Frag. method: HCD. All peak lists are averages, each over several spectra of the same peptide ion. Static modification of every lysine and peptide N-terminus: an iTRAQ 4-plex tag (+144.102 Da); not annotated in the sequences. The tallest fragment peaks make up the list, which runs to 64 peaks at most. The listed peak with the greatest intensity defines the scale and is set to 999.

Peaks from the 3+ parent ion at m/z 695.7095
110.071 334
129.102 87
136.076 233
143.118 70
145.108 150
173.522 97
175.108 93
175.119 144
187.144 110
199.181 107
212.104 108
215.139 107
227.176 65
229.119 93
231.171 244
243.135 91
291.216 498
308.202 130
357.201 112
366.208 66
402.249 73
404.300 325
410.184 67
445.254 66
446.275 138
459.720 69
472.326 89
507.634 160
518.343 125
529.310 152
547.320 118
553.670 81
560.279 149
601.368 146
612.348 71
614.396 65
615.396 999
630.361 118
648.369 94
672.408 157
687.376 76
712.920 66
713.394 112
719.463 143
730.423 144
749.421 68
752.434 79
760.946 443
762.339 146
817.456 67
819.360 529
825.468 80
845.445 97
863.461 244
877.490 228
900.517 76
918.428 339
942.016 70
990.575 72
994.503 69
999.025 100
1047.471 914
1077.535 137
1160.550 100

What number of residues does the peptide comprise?
Residue count: 16.

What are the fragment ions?
y1 = 291.216 | y2 = 404.300 | y3 = 518.343 | y4 = 615.396 | y4++ = 308.202 | y5 = 730.423 | y6 = 877.490 | y7 = 990.575 | b3 = 446.275 | b4 = 547.320 | b5 = 648.369 | b6 = 749.421 | b7 = 863.461 | b8 = 994.503 | y5-NH3 = 713.394 | y5-NH3++ = 357.201 | b4-H2O = 529.310 | b5-H2O = 630.361 | b7-H2O = 845.445 | b9-H2O = 1077.535 | cleaved tag = 145.108

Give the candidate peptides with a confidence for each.
STLTTTNMTLFDPNLK (confidence 99%)

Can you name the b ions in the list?
b3, b4, b5, b6, b7 and b8.